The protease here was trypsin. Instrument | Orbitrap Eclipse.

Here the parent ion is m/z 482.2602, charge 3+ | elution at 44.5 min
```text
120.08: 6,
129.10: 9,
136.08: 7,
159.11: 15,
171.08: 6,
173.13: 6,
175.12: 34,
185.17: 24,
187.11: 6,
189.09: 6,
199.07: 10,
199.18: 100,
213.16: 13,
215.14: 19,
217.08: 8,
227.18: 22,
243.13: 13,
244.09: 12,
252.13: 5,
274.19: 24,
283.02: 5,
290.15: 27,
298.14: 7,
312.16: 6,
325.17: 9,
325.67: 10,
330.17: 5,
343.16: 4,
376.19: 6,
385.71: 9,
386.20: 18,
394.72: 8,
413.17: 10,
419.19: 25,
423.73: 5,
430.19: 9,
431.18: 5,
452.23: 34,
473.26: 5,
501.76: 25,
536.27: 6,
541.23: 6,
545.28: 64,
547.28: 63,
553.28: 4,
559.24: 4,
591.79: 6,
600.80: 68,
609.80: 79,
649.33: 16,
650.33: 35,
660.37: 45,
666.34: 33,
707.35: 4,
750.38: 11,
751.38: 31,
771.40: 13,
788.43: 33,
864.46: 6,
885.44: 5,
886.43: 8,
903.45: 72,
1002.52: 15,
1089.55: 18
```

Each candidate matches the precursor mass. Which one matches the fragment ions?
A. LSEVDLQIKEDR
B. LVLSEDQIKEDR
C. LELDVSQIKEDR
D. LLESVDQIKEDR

Pick D, LLESVDQIKEDR. Ion matches (b and y): 9 for A, 11 for B, 11 for C and 16 for D.

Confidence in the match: near certain
Peaks accounted for:
159.11  internal-SV-CO
175.12  y1
187.11  internal-SV
189.09  internal-ES-CO
199.07  internal-ES-H2O
199.18  a2
215.14  internal-LE-CO
217.08  internal-ES
227.18  b2
243.13  internal-LE
244.09  internal-DQ
290.15  y2
312.16  internal-LES-H2O
330.17  internal-LES
343.16  internal-VDQ
385.71  y6-H2O²⁺
386.20  y6-NH3²⁺
394.72  y6²⁺
419.19  y3
430.19  internal-SVDQ
431.18  internal-ESVD
452.23  y7²⁺
501.76  y8²⁺
536.27  y9-H2O²⁺
545.28  y9²⁺
547.28  y4
600.80  y10-H2O²⁺
609.80  y10²⁺
660.37  y5
666.34  y11²⁺
771.40  y6-NH3
788.43  y6
885.44  y7-H2O
886.43  y7-NH3
903.45  y7
1002.52  y8
1089.55  y9